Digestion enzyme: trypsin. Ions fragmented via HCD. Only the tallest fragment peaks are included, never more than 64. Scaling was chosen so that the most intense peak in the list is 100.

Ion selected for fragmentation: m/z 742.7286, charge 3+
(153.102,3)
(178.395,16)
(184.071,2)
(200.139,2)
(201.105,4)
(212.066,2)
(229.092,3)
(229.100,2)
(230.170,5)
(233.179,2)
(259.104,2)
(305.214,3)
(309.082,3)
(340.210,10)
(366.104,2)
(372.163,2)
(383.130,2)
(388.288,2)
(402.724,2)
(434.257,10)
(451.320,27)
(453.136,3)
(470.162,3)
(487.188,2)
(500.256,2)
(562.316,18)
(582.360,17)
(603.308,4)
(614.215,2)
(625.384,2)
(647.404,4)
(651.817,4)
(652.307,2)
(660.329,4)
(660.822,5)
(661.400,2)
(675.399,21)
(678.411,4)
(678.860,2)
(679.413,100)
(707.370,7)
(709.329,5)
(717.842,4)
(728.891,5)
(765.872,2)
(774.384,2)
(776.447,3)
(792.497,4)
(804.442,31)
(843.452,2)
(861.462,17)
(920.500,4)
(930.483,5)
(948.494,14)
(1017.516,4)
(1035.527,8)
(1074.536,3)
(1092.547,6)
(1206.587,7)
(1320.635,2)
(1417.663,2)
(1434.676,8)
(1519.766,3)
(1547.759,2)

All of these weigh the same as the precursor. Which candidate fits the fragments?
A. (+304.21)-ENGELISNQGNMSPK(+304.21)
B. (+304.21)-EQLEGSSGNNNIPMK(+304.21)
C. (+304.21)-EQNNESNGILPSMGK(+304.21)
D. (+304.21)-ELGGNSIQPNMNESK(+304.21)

B

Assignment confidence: 99%
Peak labels: y3 679.413, b4 804.442, y1 451.320, b3 675.399, b2 562.316, y2 582.360, b5 861.462, b6 948.494, y3^2 340.210, b1 434.257, b7 1035.527, b11 1434.676, b9 1206.587, b8 1092.547, b6-H2O 930.483, int PM-CO 201.105, y4 792.497, a6 920.500, a3 647.404, b7-H2O 1017.516, cleaved tag 305.214, a4 776.447, b8-H2O 1074.536, int NN 229.092, a12 1519.766, b10 1320.635, b12 1547.759, int SGN 259.104, b5-H2O 843.452, int PM 229.100, b11-NH3 1417.663, y3-H2O 661.400